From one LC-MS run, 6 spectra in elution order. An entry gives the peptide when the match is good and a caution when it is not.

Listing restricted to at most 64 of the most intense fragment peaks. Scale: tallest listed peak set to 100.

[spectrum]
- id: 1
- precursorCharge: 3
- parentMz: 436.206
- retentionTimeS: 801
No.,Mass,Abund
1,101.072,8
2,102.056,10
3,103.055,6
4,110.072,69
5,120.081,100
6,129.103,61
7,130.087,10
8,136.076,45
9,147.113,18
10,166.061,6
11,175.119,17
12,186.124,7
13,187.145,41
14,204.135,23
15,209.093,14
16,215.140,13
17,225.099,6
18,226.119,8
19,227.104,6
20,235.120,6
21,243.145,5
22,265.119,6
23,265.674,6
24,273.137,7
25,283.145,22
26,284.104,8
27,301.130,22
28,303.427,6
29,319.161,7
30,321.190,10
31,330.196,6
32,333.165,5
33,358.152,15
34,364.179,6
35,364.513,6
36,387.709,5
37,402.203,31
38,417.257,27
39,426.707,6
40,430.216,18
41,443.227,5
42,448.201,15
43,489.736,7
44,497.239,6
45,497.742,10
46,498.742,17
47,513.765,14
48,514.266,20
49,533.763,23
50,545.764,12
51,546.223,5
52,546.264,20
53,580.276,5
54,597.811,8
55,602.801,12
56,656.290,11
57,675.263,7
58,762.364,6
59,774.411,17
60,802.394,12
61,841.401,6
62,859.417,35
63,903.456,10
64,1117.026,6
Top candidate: FYHPEK[+57.0215]EDGK
How sure: 45%
Next best: FYHPEKE[+57.0215]DGK (20%); FYHPE[+57.0215]KEDGK (5%)
The site of the modification is ambiguous.
Annotation, assuming the first: immonium E (102.056) | immonium H (110.072) | immonium F (120.081) | y1-H2O (129.103) | y1-NH3 (130.087) | immonium Y (136.076) | y1 (147.113) | y2-H2O (186.124) | y2 (204.135) | internal-PE-H2O (209.093) | internal-PE (227.104) | internal-HP (235.120) | internal-YH-CO (273.137) | a2 (283.145) | internal-YH (301.130) | y3 (319.161) | b6^2 (430.216) | b3 (448.201) | y8-H2O^2 (489.736) | y8^2 (498.742) | y9^2 (580.276) | b5-H2O (656.290) | y6 (762.364) | b6-H2O (841.401) | b6 (859.417)

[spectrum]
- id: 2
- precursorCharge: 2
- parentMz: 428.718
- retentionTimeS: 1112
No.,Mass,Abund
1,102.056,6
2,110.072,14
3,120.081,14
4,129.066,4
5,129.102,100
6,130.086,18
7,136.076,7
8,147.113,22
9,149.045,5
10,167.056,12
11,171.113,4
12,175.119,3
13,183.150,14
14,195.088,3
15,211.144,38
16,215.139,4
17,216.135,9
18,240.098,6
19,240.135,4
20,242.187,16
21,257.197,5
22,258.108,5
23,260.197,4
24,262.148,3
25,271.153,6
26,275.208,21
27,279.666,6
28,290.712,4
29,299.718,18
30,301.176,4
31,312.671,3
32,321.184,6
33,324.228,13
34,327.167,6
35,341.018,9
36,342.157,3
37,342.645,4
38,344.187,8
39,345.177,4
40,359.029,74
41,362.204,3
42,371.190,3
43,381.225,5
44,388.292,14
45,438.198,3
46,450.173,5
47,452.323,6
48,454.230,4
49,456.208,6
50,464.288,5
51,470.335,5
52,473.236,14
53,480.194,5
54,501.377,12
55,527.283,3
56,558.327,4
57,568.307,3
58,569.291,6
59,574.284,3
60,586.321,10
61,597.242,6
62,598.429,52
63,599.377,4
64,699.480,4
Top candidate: D[-18.0106]SAHGFLK
How sure: 25%
Next best: DS[-18.0106]AHGFLK (10%)
The site of the modification is ambiguous.
Annotation, assuming the first: immonium H (110.072) | immonium F (120.081) | y1-H2O (129.102) | y1-NH3 (130.086) | y1 (147.113) | y2-H2O (242.187) | y2 (260.197) | y5^2 (301.176) | b5 (450.173) | y4 (464.288) | b6 (597.242)

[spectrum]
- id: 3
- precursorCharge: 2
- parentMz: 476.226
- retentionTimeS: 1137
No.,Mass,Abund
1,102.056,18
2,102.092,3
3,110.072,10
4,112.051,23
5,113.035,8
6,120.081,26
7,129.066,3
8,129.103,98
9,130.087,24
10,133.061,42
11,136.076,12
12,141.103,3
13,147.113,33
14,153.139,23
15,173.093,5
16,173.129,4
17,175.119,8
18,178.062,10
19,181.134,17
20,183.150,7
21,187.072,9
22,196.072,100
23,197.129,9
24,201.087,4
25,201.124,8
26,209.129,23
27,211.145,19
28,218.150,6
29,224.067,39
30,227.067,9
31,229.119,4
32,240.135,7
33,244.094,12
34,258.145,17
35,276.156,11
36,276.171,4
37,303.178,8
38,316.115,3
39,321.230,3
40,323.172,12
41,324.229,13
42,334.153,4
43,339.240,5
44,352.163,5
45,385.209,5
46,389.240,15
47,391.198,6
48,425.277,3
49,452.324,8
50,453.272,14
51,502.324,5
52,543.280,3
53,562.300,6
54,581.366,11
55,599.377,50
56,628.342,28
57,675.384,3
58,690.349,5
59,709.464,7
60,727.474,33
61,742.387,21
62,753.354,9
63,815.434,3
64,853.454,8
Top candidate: FKDLGEEN
How sure: 45%
Annotation: immonium E (102.056) | immonium F (120.081) | y1 (133.061) | y2-H2O (244.094) | b2 (276.171) | b3 (391.198) | b6 (690.349)

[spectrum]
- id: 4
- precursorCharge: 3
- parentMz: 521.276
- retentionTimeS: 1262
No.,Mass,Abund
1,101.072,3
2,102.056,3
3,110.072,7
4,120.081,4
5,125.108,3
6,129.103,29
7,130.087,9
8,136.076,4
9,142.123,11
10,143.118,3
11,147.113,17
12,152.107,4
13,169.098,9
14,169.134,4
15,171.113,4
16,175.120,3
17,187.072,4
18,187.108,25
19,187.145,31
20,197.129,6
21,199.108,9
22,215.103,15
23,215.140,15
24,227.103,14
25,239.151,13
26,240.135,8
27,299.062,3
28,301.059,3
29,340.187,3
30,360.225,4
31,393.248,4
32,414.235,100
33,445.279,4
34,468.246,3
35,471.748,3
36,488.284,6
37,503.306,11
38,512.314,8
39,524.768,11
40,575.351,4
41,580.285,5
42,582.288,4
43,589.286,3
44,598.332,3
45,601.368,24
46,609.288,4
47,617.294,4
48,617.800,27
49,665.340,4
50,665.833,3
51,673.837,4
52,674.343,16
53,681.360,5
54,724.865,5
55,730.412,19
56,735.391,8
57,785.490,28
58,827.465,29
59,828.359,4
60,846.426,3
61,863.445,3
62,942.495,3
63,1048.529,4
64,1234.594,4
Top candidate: LTIGEGQQHH[+15.9949]LGGAK
How sure: 85%
Intensity explained: 36%
Protein match: Fibrinogen gamma chain (FGG, P02679)
Location: 418-432
Residues the ladder does not order: G6-Q7, L11-A14
Annotation: immonium Q (101.072) | immonium E (102.056) | immonium H (110.072) | y1-H2O (129.103) | y1-NH3 (130.087) | y1 (147.113) | a2 (187.145) | b2-H2O (197.129) | b2 (215.140) | y5 (445.279) | y10^2 (524.768) | y11-H2O^2 (580.285) | y11^2 (589.286) | y6 (598.332) | y12-NH3^2 (609.288) | y12^2 (617.800) | y13-H2O^2 (665.340) | y13-NH3^2 (665.833) | y13^2 (674.343) | b7-H2O (681.360) | y14^2 (724.865) | y7 (735.391) | y8-NH3 (846.426) | y8 (863.445) | y10 (1048.529) | y12 (1234.594)

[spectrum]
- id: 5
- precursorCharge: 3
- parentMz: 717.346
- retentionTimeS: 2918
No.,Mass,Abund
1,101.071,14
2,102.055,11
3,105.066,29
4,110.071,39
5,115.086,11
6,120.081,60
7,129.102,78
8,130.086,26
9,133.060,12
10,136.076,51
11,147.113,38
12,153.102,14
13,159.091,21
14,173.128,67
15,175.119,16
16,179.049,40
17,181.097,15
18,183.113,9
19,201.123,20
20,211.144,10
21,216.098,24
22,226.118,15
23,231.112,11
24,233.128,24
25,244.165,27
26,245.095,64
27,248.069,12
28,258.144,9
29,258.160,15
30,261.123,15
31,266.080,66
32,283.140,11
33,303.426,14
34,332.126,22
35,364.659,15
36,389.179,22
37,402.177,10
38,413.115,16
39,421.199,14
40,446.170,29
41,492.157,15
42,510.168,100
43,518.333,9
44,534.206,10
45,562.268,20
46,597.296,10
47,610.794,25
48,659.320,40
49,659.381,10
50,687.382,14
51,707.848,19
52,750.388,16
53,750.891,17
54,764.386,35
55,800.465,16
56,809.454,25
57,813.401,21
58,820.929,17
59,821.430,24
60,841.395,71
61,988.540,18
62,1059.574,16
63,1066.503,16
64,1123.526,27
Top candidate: DHSHGPPLPQGPPPLLPM[+15.9949]SC[+57.0215]
How sure: 95%
Intensity explained: 45%
Protein match: Histidine-rich glycoprotein (HRG, P04196)
Location: 305-324
Residues the ladder does not order: D1-G5, P9-Q10
Annotation: immonium Q (101.071) | immonium H (110.071) | y1 (179.049) | y2-H2O (248.069) | y2 (266.080) | internal-PQG (283.140) | internal-PM[+15.9949]S (332.126) | b7^2 (364.659) | y3 (413.115) | b8^2 (421.199) | y4-CH4SO (446.170) | y4-H2O (492.157) | y4 (510.168) | internal-PPPLL (518.333) | b5 (534.206) | b11^2 (562.268) | b12^2 (610.794) | b13^2 (659.320) | b14^2 (707.848) | b15^2 (764.386) | a8 (813.401) | b16^2 (820.929) | b16^2 13C (821.430) | b8 (841.395) | b10 (1066.503) | b11 (1123.526)

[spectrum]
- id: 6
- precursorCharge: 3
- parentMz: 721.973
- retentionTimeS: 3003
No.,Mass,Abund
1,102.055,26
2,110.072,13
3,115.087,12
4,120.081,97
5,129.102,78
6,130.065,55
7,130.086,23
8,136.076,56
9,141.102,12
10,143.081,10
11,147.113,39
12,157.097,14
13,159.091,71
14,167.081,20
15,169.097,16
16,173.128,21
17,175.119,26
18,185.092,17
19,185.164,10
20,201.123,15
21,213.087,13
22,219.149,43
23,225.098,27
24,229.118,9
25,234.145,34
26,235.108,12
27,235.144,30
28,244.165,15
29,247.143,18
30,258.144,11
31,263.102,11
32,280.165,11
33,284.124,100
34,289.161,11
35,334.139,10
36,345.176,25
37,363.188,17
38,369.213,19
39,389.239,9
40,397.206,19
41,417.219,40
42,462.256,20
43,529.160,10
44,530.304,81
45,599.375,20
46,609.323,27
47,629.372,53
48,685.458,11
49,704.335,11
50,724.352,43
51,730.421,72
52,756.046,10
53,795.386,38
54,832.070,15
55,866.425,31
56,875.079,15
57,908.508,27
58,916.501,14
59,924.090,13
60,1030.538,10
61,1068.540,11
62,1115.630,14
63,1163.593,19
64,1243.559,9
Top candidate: VYC[+47.9847]DM[+15.9949]NTENGGWTVIQNR
How sure: 85%
Intensity explained: 30%
Protein match: Fibrinogen beta chain (FGB, P02675)
Location: 268-285
Residues the ladder does not order: V1-D4, M5-N9
Annotation: immonium E (102.055) | immonium Y (136.076) | immonium W (159.091) | y1 (175.119) | a2 (235.144) | y2 (289.161) | y3 (417.219) | b4 (529.160) | y4 (530.304) | y5 (629.372) | y6 (730.421) | y7 (916.501) | y9 (1030.538)

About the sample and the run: Organisms in this study: Homo sapiens and Mycobacterium tuberculosis H37Rv. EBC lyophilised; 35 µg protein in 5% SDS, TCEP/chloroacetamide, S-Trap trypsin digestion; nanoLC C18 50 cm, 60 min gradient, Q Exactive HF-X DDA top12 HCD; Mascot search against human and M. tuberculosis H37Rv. Conditions of this sample: material: exhaled breath condensate; extract: total protein, trypsin digest. Digestion: trypsin. Which instrument? Q Exactive HF-X.